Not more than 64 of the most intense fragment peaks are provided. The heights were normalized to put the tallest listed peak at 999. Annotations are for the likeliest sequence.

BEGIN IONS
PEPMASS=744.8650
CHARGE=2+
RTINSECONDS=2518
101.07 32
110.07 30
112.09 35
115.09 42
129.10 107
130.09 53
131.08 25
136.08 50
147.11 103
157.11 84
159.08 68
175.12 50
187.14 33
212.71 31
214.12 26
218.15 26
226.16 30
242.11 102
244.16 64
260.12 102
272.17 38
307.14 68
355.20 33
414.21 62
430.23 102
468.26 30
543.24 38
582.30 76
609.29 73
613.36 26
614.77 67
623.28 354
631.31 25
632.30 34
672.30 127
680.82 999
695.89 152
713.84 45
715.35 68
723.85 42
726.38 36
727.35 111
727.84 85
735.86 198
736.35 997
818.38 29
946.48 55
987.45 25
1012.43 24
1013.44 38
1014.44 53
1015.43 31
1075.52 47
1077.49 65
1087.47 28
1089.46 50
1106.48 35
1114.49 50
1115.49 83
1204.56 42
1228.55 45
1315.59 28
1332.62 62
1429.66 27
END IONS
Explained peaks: 147.11 is y1; 244.16 is y2; 946.48 is y7; 1075.52 is y8; 1204.56 is y9; 1332.62 is y10; 414.21 is b3; 1089.46 is b8; 623.28 is b9++; 129.10 is y1-H2O; 130.09 is y1-NH3; 226.16 is y2-H2O; 1315.59 is y10-NH3; 1228.55 is b9-NH3; 614.77 is b9-NH3++; 735.86 is parent-H2O++; 736.35 is parent-NH3++; 101.07 is immonium Q; 112.09 is immonium R-NH3; 136.08 is immonium Y
Possible identities: {"RQEEYYGYRPK": "99%"}
Elemental formula: C67H97N19O20
Source protein: Voltage-dependent L-type calcium channel subunit alpha-1S (Cacna1s, Q02789)
Position in protein: 1539-1549
Stretches of unproven order: Y5-Y8

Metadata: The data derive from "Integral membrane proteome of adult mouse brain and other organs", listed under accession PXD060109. The material is from Mus musculus. Sample details: genotype: wild type; material: skeletal muscle; extract: integral membrane fraction (carbonate-extracted); time: adult. Digestion: trypsin.